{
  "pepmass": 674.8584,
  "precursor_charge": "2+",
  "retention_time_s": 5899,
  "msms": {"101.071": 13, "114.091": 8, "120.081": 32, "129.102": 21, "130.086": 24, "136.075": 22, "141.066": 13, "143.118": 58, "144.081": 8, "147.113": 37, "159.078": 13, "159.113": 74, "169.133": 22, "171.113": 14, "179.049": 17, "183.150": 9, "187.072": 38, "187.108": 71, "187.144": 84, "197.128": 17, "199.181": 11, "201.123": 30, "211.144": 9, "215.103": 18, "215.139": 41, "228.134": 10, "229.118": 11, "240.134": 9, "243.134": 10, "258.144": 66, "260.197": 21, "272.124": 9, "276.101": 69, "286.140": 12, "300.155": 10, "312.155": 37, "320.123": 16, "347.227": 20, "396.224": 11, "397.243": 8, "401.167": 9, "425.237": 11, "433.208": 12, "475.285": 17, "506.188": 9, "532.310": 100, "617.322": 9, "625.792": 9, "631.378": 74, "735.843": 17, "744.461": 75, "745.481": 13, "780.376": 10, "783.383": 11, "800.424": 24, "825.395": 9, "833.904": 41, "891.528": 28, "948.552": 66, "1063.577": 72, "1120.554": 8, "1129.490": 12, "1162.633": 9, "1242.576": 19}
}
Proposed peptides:
1. ADVDGFLVGGASLK, 99%
PTMs: none; Calculated monoisotopic mass: 1347.7034 Da; Mass error: -0.9 ppm; Explained intensity: 52%; Bonds covered: 11 of 13; Stretches of unproven order: A1-D2, G10-A11
Fragment matches:
mz,ion
120.081,immonium F
129.102,y_1-H2O
130.086,y_1-NH3
147.113,y_1
159.078,a_2
187.072,b_2
187.108,internal DV-CO
201.123,internal SL
215.103,internal DV
258.144,a_3
260.197,y_2
272.124,internal VDG
286.140,b_3
320.123,internal DGF
347.227,y_3
401.167,b_4
433.208,internal DGFL
475.285,y_5
532.310,y_6
631.378,y_7
744.461,y_8
891.528,y_9
948.552,y_10
1063.577,y_11

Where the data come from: Proteolytic enzyme: trypsin. Fragmentation used: HCD.